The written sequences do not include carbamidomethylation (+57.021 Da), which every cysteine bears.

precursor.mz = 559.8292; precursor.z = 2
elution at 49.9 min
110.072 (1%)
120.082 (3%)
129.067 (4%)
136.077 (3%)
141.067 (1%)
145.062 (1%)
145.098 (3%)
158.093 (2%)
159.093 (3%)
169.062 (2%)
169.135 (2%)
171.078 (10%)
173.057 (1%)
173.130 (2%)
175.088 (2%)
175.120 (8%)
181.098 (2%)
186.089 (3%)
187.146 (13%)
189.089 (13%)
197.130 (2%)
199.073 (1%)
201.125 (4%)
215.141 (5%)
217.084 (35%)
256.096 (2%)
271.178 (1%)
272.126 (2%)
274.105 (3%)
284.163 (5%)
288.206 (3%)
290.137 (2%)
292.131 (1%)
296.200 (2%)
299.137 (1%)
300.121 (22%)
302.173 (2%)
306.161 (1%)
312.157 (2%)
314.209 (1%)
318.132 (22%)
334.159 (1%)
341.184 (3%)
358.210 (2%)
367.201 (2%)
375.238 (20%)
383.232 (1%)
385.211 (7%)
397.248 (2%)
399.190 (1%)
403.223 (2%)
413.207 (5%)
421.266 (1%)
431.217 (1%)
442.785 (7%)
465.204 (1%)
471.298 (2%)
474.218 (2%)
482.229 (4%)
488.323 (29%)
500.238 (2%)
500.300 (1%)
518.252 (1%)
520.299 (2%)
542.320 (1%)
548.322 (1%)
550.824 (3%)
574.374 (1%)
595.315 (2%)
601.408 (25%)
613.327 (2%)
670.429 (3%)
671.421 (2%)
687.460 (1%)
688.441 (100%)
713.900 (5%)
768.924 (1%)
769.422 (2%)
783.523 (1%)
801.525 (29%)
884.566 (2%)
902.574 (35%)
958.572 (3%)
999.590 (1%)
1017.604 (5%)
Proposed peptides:
#1 TDTLSLLSLR - 0.99
Molecular formula: C48H87N13O17; Theoretical neutral mass: 1117.6343 Da; Precursor error: +8.5 ppm; Share of listed intensity explained: 81%; Bonds covered: 9 of 9; Protein match: SH3 domain-binding protein 5-like (SH3BP5L, Q7L8J4); Residues: 330-339; Taxon: Homo sapiens; Order not shown by the fragments: none
Annotation: y1 175.120; y2 288.206; y3 375.238; y4 488.323; y5 601.408; y6 688.441; y7 801.525; y8 902.574; y9 1017.604; b2 217.084; b3 318.132; b4 431.217; b5 518.252; y1-NH3 158.093; y2-NH3 271.178; y3-NH3 358.210; y4-NH3 471.298; y6-H2O 670.429; y8-H2O 884.566; y8-H2O++ 442.785; y9-H2O 999.590; y9-H2O++ 500.300; b2-H2O 199.073; b3-H2O 300.121; b4-H2O 413.207; b5-H2O 500.238; b6-H2O 613.327; a2 189.089; a3 290.137; a4 403.223; parent-H2O++ 550.824; internal-LS-CO 173.130; internal-TL-CO 187.146; internal-TL-H2O 197.130; internal-LS 201.125; internal-TL 215.141; internal-TLS-H2O 284.163; internal-LSL-H2O 296.200; internal-TLS 302.173; internal-LSL 314.209

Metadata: The sample is from Homo sapiens. Acquired with HCD fragmentation.